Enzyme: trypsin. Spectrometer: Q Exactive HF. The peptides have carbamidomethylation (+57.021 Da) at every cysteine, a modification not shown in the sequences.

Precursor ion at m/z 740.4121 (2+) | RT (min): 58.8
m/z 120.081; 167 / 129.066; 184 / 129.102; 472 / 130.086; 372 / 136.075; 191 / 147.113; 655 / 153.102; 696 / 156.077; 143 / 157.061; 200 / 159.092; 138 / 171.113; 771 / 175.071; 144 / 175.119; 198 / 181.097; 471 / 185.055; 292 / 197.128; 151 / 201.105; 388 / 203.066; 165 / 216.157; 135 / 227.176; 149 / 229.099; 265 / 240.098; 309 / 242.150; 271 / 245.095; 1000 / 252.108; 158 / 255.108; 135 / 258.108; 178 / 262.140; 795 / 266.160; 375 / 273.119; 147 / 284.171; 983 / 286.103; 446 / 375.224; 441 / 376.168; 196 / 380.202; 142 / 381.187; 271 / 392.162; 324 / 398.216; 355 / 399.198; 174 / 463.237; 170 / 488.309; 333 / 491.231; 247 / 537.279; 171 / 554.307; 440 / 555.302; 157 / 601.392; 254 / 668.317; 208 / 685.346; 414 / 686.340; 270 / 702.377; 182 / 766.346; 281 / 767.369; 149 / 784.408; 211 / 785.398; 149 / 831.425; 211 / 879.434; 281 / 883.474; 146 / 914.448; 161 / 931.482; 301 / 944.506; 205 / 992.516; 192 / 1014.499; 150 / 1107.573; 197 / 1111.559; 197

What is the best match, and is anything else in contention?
{"LGAENSGHIILLDK": 0.99}

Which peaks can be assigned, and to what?
147.11: y1
262.14: y2
375.22: y3
488.31: y4
601.39: y5
171.11: b2
242.15: b3
766.35: b8
879.43: b9
992.52: b10
129.10: y1-18
130.09: y1-17
153.10: b2-18
240.10: int GAE-18
258.11: int GAE
Probable second peptide in the scan: DSTPM[Oxidation]FVMGVNHK, charge 2, m/z 739.84; its peaks: b2 203.07, y2 284.17, y3 398.22, y5 554.31, y6 685.35, y8 931.48